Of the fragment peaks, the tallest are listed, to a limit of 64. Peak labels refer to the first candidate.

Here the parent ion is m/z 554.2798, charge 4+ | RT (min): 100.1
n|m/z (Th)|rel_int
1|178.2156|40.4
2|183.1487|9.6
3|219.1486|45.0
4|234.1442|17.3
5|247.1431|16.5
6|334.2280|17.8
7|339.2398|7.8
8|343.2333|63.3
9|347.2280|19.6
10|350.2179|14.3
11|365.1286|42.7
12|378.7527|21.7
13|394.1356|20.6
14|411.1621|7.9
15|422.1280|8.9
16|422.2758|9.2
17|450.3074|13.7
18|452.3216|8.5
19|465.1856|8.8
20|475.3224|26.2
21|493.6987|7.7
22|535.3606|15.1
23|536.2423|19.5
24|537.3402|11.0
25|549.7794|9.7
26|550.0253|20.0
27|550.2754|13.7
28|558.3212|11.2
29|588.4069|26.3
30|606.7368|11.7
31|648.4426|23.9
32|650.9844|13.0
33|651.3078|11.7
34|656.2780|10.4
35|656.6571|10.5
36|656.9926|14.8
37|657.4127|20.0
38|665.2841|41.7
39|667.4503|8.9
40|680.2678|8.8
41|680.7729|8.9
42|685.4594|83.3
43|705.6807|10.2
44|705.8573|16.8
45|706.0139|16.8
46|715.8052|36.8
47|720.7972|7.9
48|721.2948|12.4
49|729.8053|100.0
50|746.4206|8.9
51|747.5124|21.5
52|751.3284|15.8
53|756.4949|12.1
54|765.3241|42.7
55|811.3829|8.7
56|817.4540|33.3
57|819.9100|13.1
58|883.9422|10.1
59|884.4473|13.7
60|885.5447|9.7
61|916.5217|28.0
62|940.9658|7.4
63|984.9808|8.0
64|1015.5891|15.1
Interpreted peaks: y2 +SK 234.14, y3 +L 347.23, y4 +K 475.32, y5 +L 588.41, y6 +P 685.46, y6^2 343.23, y7 +A 756.49, y7^2 378.75, y8 +E 885.54, y10^2 +TE 558.32, y15^2 819.91, y17^2 +GA 883.94, y18^2 +N 940.97, y19^3 +S 656.66, y20^3 +F 705.68, b2 +VF 247.14, y6-18 667.45, y6-18^2 334.23, a2 219.15, precursor-18^4 549.78, precursor-17^4 550.03, int PLK 339.24, int PLKL 452.32, precursor-17^4 iso1 550.28, y19^3 iso1 656.99, y20^3 iso1 706.01, y17^2 iso1 884.45
Peptide call: VFSNGADLSGITEEAPLKLSK plus a calcium ion in place of two protons (+37.947 Da), site not determined (90%)
Neutral mass: 2213.090 Da

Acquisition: Species: Macaca mulatta. Experimental condition: material: depleted plasma; health: cortical injury of primary motor cortex; time: 14 days after injury (before second infusion). Enzymatic digestion was performed using trypsin. Instrument = Orbitrap Fusion Lumos; fragmentation = HCD.